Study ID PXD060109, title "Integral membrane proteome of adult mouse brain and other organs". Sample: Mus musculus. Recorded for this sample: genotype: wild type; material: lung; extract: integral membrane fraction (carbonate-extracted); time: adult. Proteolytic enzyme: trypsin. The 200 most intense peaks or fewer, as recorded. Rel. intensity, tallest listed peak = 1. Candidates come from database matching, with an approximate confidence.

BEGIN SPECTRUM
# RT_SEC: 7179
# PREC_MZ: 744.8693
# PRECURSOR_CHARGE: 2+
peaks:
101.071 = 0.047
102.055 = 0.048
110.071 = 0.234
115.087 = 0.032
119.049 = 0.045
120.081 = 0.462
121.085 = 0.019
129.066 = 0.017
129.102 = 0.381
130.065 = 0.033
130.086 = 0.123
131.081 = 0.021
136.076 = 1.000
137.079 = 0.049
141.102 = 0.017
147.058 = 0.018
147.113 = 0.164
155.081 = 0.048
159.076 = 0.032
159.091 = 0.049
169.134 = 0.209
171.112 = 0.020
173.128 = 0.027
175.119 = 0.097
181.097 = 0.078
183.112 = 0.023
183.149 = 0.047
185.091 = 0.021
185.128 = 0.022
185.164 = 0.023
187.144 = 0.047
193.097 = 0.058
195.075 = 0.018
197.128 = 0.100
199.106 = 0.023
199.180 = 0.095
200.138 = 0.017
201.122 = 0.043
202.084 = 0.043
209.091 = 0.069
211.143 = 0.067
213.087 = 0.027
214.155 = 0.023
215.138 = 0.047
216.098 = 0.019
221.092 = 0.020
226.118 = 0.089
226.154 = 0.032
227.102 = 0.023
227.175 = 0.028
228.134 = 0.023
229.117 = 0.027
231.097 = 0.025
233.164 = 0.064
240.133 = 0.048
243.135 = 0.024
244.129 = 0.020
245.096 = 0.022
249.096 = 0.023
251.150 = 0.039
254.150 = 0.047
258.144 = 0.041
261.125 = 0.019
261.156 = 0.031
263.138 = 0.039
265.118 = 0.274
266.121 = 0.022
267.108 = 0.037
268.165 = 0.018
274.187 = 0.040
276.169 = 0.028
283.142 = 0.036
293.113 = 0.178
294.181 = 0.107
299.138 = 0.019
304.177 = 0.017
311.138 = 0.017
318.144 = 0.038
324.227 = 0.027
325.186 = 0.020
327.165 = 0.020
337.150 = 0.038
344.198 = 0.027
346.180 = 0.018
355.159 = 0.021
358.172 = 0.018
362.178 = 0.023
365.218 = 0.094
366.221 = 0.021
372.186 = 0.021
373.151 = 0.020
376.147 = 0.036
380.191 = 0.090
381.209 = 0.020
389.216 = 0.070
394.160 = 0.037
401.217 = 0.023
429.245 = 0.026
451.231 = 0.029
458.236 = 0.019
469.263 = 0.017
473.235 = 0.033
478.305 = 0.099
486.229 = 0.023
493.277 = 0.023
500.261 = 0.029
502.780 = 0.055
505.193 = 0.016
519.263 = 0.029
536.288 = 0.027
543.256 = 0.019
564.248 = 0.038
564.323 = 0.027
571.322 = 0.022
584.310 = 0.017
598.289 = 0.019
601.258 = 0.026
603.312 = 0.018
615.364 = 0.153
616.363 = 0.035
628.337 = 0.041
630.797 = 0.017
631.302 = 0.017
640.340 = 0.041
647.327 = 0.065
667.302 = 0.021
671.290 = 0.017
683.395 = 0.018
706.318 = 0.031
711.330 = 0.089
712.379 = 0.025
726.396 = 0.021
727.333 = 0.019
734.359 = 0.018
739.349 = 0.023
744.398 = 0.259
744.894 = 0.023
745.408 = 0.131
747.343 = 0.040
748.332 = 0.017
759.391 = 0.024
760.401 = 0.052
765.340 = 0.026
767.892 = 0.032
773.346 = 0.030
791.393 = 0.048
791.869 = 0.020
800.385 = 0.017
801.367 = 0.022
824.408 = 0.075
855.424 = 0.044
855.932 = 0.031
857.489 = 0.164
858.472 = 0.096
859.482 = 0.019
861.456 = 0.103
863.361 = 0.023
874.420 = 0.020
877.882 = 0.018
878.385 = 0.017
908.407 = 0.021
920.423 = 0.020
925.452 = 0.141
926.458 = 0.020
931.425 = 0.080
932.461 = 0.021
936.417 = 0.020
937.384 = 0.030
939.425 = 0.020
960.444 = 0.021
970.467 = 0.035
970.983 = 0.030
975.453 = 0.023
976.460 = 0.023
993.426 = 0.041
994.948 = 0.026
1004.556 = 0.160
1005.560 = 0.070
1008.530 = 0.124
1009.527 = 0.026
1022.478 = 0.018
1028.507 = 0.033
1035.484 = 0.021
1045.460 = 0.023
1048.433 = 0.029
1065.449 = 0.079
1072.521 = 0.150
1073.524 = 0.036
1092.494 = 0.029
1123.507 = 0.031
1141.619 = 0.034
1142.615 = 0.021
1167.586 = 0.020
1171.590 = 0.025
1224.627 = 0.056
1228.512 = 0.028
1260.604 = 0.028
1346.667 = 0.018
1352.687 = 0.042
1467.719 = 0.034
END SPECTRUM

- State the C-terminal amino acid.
  Arginine (R).

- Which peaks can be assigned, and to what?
  immonium F 120.081; immonium F M+1 121.085; immonium Y 136.076; immonium Y M+1 137.079; y1 175.119; a2 193.097; b2 221.092; GPV internal 254.150; b3 318.144; PVF internal 344.198; y3 346.180; GPVF internal 401.217; y6-CH4SO 647.327; b7-H2O 760.401; y7 824.408; y8-CH4SO 861.456; y8 925.452; y8 M+1 926.458; y9-CH4SO 1008.530; y9-CH4SO M+1 1009.527; y9 1072.521; y9 M+1 1073.524; y10 1171.590

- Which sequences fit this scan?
  1. YGPVFTIFAM(ox)GNR - 99%

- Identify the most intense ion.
  For m/z 136.076, the assignment is immonium Y: the immonium ion of tyrosine.

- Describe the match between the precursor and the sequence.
  The error is +0.6 ppm, given a calculated m/z of 744.8688.

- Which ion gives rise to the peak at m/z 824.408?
  Ion: y7. m/z: 824.408. Corresponds to the last 7 residues (IFAMGNR), charge 1+.

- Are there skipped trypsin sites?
  No missed sites.